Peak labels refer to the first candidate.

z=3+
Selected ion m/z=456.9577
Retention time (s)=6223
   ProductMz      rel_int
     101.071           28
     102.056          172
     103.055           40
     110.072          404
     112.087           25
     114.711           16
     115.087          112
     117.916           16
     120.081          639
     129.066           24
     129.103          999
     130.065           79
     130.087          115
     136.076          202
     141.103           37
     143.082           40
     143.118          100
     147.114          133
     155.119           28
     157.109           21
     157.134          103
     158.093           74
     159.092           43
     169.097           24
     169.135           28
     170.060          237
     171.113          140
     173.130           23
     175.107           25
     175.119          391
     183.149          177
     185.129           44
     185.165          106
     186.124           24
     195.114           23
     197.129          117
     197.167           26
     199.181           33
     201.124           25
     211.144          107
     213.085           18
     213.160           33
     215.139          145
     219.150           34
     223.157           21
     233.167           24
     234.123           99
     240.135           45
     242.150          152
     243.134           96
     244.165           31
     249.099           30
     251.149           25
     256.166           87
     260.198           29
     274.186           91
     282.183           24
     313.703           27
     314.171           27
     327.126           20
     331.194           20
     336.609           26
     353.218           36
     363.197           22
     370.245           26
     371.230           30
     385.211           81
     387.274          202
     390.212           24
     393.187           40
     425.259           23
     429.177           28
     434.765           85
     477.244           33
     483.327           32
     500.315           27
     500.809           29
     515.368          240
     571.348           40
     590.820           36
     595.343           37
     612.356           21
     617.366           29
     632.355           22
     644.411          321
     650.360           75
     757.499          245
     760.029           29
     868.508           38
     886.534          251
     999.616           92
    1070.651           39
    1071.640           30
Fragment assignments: 175.119 [y1 +R]; 274.186 [y2 +V]; 387.274 [y3 +L]; 515.368 [y4 +K]; 644.411 [y5 +E]; 757.499 [y6 +I]; 886.534 [y7 +E]; 999.616 [y8 +L]; 500.315 [y8^2]; 1070.651 [y9 +A]; 571.348 [y10^2 +A]; 370.245 [b4]; 483.327 [b5 +L]; 157.109 [y1-H2O]; 158.093 [y1-NH3]; 313.703 [y5-H2O^2]; 434.765 [y7-H2O^2]; 211.144 [b2-NH3]; 282.183 [b3-NH3]; 141.103 [b3-H2O^2]; 353.218 [b4-NH3]; 233.167 [b5-H2O^2]; 595.343 [b6-NH3]; 242.150 [internal-VAA]; 256.166 [internal-AAL]; 314.171 [internal-ALE]; 371.230 [internal-IEK]; 385.211 [internal-AALE]; 102.056 [imm(E)]; 112.087 [imm(R-NH3)]
Best hit: KVAALEIEKLVR
Chance of being right: 99%
Mods: none
Molecular formula: C62H113N17O17
Error: +0.9 ppm
Intensity explained: 36%
Backbone bonds with an ion: 10 of 11
Organism: Homo sapiens

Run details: This sample is of Homo sapiens origin. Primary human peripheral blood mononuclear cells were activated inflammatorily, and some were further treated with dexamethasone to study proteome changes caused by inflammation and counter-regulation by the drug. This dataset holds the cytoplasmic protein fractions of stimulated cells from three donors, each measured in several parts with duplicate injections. The sample: material: peripheral blood mononuclear cells; treatment: inflammatory stimulation; extract: cytoplasmic protein fraction; method: Q Exactive, shotgun LC-MS/MS. Protease for the digest: trypsin. Fragmentation technique: HCD.